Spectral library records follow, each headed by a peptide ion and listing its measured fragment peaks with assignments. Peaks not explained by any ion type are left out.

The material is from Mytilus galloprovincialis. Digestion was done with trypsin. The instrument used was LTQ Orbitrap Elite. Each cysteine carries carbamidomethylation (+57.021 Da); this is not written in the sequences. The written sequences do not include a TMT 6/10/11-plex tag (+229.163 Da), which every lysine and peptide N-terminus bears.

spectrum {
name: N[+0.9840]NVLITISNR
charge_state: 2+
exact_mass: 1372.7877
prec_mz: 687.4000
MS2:
(112.087, 7) imm(R-17)
(158.092, 11) y1-17
(175.119, 38) y1
(230.170, 94) whole tag
(272.135, 16) y2-17
(289.162, 7) y2
(310.213, 8) int LIT-18
(327.202, 11) int NVL
(328.223, 7) int LIT
(345.197, 100) b1
(359.168, 13) y3-17
(376.194, 12) y3
(459.240, 26) b2
(472.253, 6) y4-17
(489.279, 11) y4
(530.314, 17) a3
(558.308, 54) b3
(590.327, 13) y5
(643.395, 11) a4
(671.392, 73) b4
(703.408, 16) y6
(784.477, 25) b5
(816.494, 10) y7
(867.510, 12) b6-18
(885.525, 14) b6
(1012.570, 9) y9-17
(1029.606, 78) y9
}
Estimated confidence: 0.99

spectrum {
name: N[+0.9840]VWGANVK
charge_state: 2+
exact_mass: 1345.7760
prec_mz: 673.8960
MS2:
(159.092, 5) imm(W)
(230.170, 79) whole tag
(243.109, 2) int GAN
(315.145, 2) int WGA
(345.197, 100) b1
(376.276, 25) y1
(416.270, 2) a2
(429.189, 2) int WGAN
(444.265, 16) b2
(475.344, 10) y2
(572.361, 2) y3-17
(589.386, 12) y3
(602.350, 5) a3
(630.344, 6) b3
(660.422, 6) y4
(687.366, 9) b4
(717.446, 15) y5
(730.411, 7) a5
(758.401, 7) b5
(844.448, 2) a6
(872.446, 13) b6
(903.525, 12) y6
(971.509, 2) b7
(1002.594, 18) y7
}
Estimated confidence: 0.99

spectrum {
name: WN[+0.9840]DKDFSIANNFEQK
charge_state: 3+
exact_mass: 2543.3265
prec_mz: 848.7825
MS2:
(120.081, 8) imm(F)
(230.170, 100) whole tag
(376.276, 30) y1
(388.255, 6) a1
(416.252, 5) b1
(487.306, 4) y2-17
(504.333, 20) y2
(531.275, 13) b2
(633.375, 19) y3
(646.303, 20) b3
(780.445, 13) y4
(825.920, 6) b10^2
(882.943, 5) b11^2
(894.489, 8) y5
(1008.516, 5) y6
(1079.553, 9) y7
(1118.574, 31) b5
(1352.667, 30) b7
(1437.776, 11) a8
(1465.777, 10) b8
(1536.802, 10) b9
}
Estimated confidence: 0.99

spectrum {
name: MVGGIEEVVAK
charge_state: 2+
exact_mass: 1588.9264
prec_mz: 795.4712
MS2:
(228.134, 4) int GGI
(230.170, 100) whole tag
(333.216, 22) a1
(361.211, 33) b1
(376.276, 28) y1
(432.285, 8) a2
(447.314, 18) y2
(460.280, 11) b2
(517.302, 7) b3
(546.381, 10) y3
(574.323, 20) b4
(645.452, 4) y4
(659.415, 9) a5
(687.406, 9) b5
(774.493, 4) y5
(816.450, 19) b6
(917.494, 10) a7
(945.491, 39) b7
(1016.566, 4) a8
(1044.561, 10) b8
(1130.657, 4) y9
(1143.629, 4) b9
}
Estimated confidence: 0.99